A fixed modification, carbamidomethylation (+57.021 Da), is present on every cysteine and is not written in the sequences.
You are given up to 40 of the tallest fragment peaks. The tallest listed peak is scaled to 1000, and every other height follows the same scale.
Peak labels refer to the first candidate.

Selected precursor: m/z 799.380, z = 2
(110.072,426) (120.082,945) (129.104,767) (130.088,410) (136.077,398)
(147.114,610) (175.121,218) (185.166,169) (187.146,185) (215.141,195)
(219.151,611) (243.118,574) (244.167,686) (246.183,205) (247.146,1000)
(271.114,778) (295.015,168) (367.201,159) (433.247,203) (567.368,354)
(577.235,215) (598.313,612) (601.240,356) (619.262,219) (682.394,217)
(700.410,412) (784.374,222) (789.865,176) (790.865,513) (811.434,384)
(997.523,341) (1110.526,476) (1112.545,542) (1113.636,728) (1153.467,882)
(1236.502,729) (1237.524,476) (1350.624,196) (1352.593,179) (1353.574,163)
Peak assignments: [(147.114, "y1 +K"), (246.183, "y2 +V"), (567.368, "y5 +HLA"), (682.394, "y6 +D"), (811.434, "y7 +E"), (997.523, "y8 +W"), (1112.545, "y9 +D"), (1352.593, "b11"), (129.104, "y1-H2O"), (130.088, "y1-NH3"), (110.072, "immonium H")]
Assignment: (carb)-NLTNDWEDHLAVK
Conf.: 90%
Modified residues: carbamylation on the N-terminus
Elemental formula: C69H104N20O24
Cleavages seen: 7 of 12
From protein: Heat shock protein HSP 90-alpha A2 (HSP90AA2P, Q14568)
Position in protein: 314-326
Protein's organism: Homo sapiens
Order taken from the database: N1-N4, H9-A11

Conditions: Species sampled: Homo sapiens. Digestion enzyme: trypsin. Peptide fragmentation: HCD.